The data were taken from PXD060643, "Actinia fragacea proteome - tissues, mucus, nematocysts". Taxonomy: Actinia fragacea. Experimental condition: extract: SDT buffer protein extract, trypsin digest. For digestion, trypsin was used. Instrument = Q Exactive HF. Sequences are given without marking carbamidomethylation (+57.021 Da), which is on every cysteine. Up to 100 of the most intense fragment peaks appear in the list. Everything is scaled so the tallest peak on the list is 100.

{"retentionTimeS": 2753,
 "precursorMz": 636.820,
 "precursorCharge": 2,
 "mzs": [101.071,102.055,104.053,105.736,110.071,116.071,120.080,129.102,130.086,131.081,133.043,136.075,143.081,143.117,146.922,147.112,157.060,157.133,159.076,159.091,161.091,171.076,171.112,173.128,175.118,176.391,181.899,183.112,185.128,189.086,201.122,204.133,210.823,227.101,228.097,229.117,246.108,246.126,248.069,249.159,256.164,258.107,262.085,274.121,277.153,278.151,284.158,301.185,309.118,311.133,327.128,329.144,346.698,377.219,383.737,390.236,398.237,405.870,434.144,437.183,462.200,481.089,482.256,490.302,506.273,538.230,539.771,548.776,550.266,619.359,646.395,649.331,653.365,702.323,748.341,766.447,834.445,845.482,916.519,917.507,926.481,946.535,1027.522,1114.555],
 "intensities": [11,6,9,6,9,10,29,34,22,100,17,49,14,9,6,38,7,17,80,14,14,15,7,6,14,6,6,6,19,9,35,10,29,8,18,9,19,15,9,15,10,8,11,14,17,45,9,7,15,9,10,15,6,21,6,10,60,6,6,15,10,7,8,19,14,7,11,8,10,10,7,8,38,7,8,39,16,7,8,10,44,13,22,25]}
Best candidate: SASTCIYLVMK (prob. 0.99)
Formula: C55H93N13O17S2 | Cleavages seen: 9 of 10 | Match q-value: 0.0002 | Protein match: Uncharacterized protein LOC116298724 (LOC116298724, A0A6P8IBY6)
Assigned peaks: {"a2": 131.081, "b2": 159.076, "imm(Y)": 136.075, "y2": 278.151, "y7": 926.481, "y6": 766.447, "y1": 147.112, "y5": 653.365, "y1-H2O": 129.102, "y9": 1114.555, "y8": 1027.522, "y1-NH3": 130.086, "y3": 377.219, "y4": 490.302, "b3": 246.108, "b3-H2O": 228.097, "imm(C(cam))": 133.043, "IY internal": 277.153, "ST-H2O internal": 171.076, "CI-CO internal": 246.126, "CIY internal": 437.183, "b4-H2O": 329.144, "IY-CO internal": 249.159, "ST-CO internal": 161.091, "CI internal": 274.121, "TC internal": 262.085, "IYL internal": 390.236, "CIYL internal": 550.266, "STCI internal": 462.200, "ST internal": 189.086, "imm(M)": 104.053, "y9-H2O^2": 548.776, "TCIY internal": 538.230}